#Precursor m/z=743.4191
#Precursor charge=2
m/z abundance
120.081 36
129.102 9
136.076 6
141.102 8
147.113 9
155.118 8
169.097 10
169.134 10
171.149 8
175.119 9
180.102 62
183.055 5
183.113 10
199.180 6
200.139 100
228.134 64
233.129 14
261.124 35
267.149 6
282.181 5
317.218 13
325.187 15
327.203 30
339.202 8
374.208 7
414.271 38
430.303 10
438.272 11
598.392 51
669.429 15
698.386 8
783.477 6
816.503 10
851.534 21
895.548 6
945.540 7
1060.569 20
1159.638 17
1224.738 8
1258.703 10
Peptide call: NIVVDEFAPALGLK
Probability correct: 99%
PTMs: none; Formula: C69H112N16O20; Precursor error: -0.2 ppm; Share of listed intensity explained: 59%; Bonds covered: 10 of 13; Order not shown by the fragments: N1-I2, P9-A10, G12-L13
Fragment annotation: 200.14 a2 | 228.13 b2 | 598.39 y6 | 120.08 imm F | 327.20 b3 | 1060.57 y10 | 1159.64 y11 | 669.43 y7 | 317.22 y3 | 816.50 y8 | 169.10 AP internal | 430.30 y4 | 1258.70 y12 | 129.10 y1-H2O | 147.11 y1 | 141.10 AP-CO internal | 339.20 PALG internal | 945.54 y9 | 282.18 PAL internal

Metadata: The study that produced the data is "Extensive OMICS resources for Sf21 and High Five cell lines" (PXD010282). Species in the dataset: Spodoptera frugiperda and Trichoplusia ni. Experimental condition: strain: Sf21; material: cells; extract: tryptic peptides, high pH reversed-phase prefractionated; method: MaxQuant Andromeda peak list, HCD FTMS. Proteolysis was carried out with trypsin. Multiply charged fragments may be listed at their singly charged m/z, since the data were charge-deconvoluted.